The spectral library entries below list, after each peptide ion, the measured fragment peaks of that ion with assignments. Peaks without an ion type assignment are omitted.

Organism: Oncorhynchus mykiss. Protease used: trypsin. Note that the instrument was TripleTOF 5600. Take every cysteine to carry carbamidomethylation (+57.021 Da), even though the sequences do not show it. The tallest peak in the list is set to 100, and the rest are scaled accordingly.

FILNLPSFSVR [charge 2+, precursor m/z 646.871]
- 200.137 / 3 <internal LN-CO>
- 228.135 / 11 <internal LN>
- 233.166 / 36 <a2>
- 261.161 / 21 <b2>
- 341.219 / 7 <internal ILN>
- 356.231 / 2 <b3-H2O>
- 361.215 / 2 <y3>
- 374.240 / 3 <b3>
- 403.231 / 1 <y7^2+>
- 454.302 / 1 <internal ILNL>
- 460.292 / 1 <a4>
- 471.254 / 5 <b4-NH3>
- 488.292 / 8 <b4>
- 491.259 / 1 <y4-NH3>
- 508.282 / 3 <y4>
- 584.341 / 2 <b5-NH3>
- 595.315 / 3 <y5>
- 601.365 / 7 <b5>
- 638.354 / 1 <precursor-NH3^2+>
- 674.353 / 2 <y6-H2O>
- 675.346 / 6 <y6-NH3>
- 692.371 / 100 <y6>
- 788.425 / 1 <y7-NH3>
- 805.451 / 18 <y7>
- 901.488 / 1 <y8-H2O>
- 902.463 / 4 <y8-NH3>
- 919.502 / 38 <y8>
- 1015.560 / 3 <y9-NH3>
- 1032.582 / 54 <y9>
- 1145.669 / 2 <y10>
How sure: 0.99